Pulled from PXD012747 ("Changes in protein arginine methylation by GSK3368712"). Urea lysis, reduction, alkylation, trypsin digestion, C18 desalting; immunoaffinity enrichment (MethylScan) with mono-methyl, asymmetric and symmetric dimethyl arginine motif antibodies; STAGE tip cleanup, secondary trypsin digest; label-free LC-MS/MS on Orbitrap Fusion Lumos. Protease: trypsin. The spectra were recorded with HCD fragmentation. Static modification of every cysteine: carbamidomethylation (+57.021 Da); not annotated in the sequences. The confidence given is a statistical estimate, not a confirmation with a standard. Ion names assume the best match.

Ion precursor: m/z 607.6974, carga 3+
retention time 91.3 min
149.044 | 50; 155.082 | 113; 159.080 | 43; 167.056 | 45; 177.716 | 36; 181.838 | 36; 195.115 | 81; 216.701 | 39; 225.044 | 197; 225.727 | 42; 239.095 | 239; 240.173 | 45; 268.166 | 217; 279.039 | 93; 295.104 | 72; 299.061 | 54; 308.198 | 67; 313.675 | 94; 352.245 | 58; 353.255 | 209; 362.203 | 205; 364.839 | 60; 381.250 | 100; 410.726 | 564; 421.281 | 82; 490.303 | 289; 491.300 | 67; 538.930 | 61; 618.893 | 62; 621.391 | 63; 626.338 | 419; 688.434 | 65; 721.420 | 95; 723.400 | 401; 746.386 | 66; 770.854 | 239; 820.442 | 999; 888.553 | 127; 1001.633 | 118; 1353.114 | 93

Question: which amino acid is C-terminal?
Arginine, R.

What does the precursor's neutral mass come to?
Mass (neutral) 1820.070 Da, computed as (m/z − 1.00728) × 3.

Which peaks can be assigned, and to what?
155.08 → b2
195.12 → int PP
240.17 → a3
268.17 → b3
308.20 → int IPP
313.68 → y5++
353.26 → a4
362.20 → y6++
381.25 → b4
410.73 → y7++
421.28 → int PLIP
626.34 → y5
688.43 → b7
723.40 → y6
820.44 → y7
888.55 → b9
1001.63 → b10

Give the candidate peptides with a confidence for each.
#1 GPLIPPLLSLPPPPWGR(+14.02) (very strong, 99%)

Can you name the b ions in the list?
b2, b3, b4, b7, b9 and b10.

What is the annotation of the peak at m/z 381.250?
That's b4 at m/z 381.250, in other words the first 4 residues (GPLI), charge 1+.

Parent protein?
Proline-rich protein 3 (PRR3, P79522), residues 67 to 83.